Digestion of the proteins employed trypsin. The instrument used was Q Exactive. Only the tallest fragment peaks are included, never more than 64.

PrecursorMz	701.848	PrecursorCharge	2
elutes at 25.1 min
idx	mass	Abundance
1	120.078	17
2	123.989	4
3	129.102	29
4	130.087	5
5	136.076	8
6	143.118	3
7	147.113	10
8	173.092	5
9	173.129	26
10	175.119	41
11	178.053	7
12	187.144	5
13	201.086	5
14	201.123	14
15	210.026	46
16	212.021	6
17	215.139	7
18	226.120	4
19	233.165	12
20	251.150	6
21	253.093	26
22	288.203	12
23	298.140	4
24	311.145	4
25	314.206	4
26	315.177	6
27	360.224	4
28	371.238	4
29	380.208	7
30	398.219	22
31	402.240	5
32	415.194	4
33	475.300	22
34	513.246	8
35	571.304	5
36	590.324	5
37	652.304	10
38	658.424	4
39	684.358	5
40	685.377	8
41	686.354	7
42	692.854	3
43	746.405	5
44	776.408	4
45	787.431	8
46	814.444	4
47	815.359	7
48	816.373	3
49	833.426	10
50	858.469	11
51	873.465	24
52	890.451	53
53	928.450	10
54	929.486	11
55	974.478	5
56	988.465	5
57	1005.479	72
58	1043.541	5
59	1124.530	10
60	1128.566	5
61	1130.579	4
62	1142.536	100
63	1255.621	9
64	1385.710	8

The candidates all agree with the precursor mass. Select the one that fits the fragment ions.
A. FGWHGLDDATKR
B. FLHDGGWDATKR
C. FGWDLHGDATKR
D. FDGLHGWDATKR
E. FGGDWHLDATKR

B fits best. Compare the matched b and y ions: 4 for A, 11 for B, 4 for C, 6 for D and 4 for E.

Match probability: 99%
Fragment matches: {"imm. F": 120.078, "int. AT": 173.092, "y1": 175.119, "a2": 233.165, "int. LH": 251.150, "int. HD": 253.093, "b3-H2O": 380.208, "b3": 398.219, "y4": 475.300, "b4": 513.246, "y5": 590.324, "y6": 776.408, "y7": 833.426, "y8": 890.451, "y9": 1005.479, "y10-H2O": 1124.530, "y10": 1142.536, "y11": 1255.621}